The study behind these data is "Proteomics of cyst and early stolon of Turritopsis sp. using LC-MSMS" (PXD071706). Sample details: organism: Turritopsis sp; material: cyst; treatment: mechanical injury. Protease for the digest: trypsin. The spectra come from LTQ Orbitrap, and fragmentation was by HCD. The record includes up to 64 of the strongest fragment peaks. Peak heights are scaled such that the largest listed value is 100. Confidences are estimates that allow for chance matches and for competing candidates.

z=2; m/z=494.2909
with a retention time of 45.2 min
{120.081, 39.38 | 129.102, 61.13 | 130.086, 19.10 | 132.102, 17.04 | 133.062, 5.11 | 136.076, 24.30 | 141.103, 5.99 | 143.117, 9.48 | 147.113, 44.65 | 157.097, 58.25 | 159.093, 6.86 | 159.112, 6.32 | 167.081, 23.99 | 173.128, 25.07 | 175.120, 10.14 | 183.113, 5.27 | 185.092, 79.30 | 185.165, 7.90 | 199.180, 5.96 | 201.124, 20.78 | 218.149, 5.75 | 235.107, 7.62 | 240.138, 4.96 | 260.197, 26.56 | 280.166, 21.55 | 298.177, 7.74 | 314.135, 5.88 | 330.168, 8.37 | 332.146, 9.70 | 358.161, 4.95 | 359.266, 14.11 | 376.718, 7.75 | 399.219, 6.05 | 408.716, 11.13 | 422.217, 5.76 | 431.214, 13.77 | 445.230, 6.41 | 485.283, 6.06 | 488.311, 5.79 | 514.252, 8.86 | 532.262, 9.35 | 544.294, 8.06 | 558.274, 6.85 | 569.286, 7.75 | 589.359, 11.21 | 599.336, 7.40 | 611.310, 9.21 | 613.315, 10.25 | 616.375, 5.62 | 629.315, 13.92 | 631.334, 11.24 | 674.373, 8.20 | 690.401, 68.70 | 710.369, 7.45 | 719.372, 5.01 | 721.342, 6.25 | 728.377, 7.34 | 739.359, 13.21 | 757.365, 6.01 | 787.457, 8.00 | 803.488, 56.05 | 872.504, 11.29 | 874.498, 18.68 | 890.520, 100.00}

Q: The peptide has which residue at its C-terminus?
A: Lysine, symbol K.

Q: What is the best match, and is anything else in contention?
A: PSITTEVLK - high

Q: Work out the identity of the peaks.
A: 890.520: y8+; 185.092: b2+; 690.401: y6+; 129.102: y1-H2O+; 157.097: a2+; 803.488: y7+; 147.113: y1+; 260.197: y2+; 173.128: internal SI-CO; 167.081: b2-H2O+; 280.166: b3-H2O+; 201.124: internal SI; 130.086: y1-NH3+; 359.266: y3+; 629.315: b6+; 431.214: internal TTEV; 872.504: y8-H2O+; 589.359: y5+; 332.146: internal TTE; 611.310: b6-H2O+; 330.168: internal TEV; 298.177: b3+; 710.369: b7-H2O+; 728.377: b7+; 445.230: internal ITTE; 485.283: prec-H2O++; 399.219: b4+; 314.135: internal TTE-H2O; 488.311: y4+; 183.113: internal SI-H2O

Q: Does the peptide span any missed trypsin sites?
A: None present.

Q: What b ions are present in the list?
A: b2, b3, b4, b6 and b7.